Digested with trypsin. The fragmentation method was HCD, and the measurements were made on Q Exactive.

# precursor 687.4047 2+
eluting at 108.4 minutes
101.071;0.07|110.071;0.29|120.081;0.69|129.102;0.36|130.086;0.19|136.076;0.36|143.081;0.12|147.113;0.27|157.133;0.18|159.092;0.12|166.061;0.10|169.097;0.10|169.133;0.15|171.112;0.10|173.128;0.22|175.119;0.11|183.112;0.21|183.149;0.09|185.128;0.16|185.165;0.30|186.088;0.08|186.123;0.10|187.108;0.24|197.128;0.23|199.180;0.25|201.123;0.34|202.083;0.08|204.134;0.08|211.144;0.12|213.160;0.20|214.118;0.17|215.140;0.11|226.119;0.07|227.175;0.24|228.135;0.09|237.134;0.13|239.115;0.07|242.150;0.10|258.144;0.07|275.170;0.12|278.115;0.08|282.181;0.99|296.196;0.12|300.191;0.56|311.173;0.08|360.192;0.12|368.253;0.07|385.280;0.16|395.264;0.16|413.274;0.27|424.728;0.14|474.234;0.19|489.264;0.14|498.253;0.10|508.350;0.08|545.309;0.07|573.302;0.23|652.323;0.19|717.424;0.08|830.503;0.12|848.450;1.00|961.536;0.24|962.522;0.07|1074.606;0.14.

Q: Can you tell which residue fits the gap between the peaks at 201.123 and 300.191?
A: Measured gap 99.068 versus residue mass 99.068: a match to valine (V).

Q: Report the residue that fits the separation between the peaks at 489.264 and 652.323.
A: Subtraction gives 163.059, which matches the residue mass of tyrosine (Y) (163.063).

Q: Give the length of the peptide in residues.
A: The peptide is 12 residues long.

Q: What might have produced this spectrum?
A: ISVILPVYNVEK
Match confidence: secure, 99%
Close rivals: n/a

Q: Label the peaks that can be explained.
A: 848.450 is y7, 282.181 is b3-H2O, 300.191 is b3, 129.102 is y1-H2O, 136.076 is imm(Y), 201.123 is b2, 185.165 is int VI-CO, 147.113 is y1, 413.274 is b4, 199.180 is int IL-CO, 227.175 is int IL, 187.108 is int SV, 961.536 is y8, 197.128 is int PV, 573.302 is int PVYNV, 173.128 is a2, 183.112 is b2-H2O, 213.160 is int VI, 652.323 is y5, 474.234 is int PVYN, 130.086 is y1-NH3, 214.118 is int NV, 395.264 is b4-H2O, 385.280 is a4, 169.133 is int PV-CO, 1074.606 is y9, 489.264 is y4, 424.728 is y7++, 360.192 is int PVY, 211.144 is int LP, 169.097 is int SV-H2O, 186.123 is int NV-CO, 183.149 is int LP-CO, 278.115 is int YN, 508.350 is b5-H2O, 258.144 is y2-H2O

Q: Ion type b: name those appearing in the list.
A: b2, b3 and b4.

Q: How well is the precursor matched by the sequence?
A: theoretical_mz=687.4056; error=-1.3 ppm.

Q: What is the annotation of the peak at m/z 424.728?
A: The signal at m/z 424.728 is annotated y7++: the last 7 residues (PVYNVEK), charge 2+.

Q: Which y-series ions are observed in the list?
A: y1, y4, y5, y7, y8 and y9.